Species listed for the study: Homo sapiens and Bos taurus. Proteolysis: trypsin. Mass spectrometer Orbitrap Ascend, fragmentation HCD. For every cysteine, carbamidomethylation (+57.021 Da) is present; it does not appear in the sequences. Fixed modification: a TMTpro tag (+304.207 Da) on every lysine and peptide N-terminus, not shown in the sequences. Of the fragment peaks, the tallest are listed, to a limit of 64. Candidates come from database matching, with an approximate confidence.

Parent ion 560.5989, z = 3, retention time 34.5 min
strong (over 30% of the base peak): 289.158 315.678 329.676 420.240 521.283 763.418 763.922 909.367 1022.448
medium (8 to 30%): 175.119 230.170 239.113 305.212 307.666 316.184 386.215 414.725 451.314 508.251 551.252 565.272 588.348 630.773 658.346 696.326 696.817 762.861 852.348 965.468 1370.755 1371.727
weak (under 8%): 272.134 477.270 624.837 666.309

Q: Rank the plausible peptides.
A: DTHLGGEDFDNR
Match probability: 99%

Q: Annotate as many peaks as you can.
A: 175.119 y1 | 289.158 y2 | 551.252 y4 | 852.348 y7 | 909.367 y8 | 1022.448 y9 | 630.773 y11^2+ | 420.240 b1 | 521.283 b2 | 658.346 b3 | 329.676 b3^2+ | 386.215 b4^2+ | 414.725 b5^2+ | 565.272 b8^2+ | 696.326 b10^2+ | 272.134 y2-17 | 239.113 TH internal | 305.212 whole tag

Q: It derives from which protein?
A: Heat shock-related 70 kDa protein 2 (HSPA2, P54652, Homo sapiens), residues 228 to 239 (not unique: other genes encoding it, 12).

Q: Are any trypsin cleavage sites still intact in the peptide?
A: There are none.

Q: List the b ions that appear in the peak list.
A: b1, b2, b3, b4, b5, b8 and b10.